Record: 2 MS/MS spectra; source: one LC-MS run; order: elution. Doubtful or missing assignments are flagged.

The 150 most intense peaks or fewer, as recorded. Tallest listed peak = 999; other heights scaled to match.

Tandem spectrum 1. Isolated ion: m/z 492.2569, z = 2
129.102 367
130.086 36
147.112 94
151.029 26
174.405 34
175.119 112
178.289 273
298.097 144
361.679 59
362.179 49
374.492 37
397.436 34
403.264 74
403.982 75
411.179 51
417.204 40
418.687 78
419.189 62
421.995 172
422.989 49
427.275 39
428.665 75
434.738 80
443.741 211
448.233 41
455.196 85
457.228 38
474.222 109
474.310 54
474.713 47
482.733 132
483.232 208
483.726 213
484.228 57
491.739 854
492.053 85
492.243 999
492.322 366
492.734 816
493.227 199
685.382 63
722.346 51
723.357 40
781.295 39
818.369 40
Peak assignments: nothing assigned
Assignment: no reliable match

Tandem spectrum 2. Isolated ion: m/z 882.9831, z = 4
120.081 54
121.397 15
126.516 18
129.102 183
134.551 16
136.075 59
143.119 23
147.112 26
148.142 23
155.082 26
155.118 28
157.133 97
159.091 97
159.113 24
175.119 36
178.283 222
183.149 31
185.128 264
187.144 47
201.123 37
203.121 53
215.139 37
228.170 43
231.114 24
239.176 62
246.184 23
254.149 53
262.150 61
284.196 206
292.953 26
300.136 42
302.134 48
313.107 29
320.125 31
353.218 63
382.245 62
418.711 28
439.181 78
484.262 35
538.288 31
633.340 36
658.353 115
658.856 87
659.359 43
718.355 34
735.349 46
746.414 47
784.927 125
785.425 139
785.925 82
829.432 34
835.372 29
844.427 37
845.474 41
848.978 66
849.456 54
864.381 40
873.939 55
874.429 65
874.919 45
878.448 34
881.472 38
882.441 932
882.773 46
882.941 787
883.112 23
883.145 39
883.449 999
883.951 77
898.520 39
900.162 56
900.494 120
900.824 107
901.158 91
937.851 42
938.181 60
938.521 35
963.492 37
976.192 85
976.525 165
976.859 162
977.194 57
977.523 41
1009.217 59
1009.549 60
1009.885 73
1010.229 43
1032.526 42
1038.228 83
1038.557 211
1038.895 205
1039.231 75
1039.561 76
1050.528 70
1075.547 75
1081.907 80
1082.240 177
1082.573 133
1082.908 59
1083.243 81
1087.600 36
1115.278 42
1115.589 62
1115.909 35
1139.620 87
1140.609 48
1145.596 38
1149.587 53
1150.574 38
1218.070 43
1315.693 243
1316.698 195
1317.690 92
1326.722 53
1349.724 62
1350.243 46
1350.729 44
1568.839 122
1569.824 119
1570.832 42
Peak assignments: nothing assigned
Assignment: none found

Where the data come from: Sample source (organism): Mus musculus. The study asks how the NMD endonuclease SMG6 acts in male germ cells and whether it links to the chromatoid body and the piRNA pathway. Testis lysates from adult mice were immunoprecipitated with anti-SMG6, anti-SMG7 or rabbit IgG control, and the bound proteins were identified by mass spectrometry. Experimental condition: material: chromatoid body from testis; genotype: control (Smg6 floxed, Ngn3-Cre negative); extract: DDX4 immunoprecipitation (chromatoid body isolation). Digestion: trypsin. Setup: LTQ Orbitrap Elite, HCD.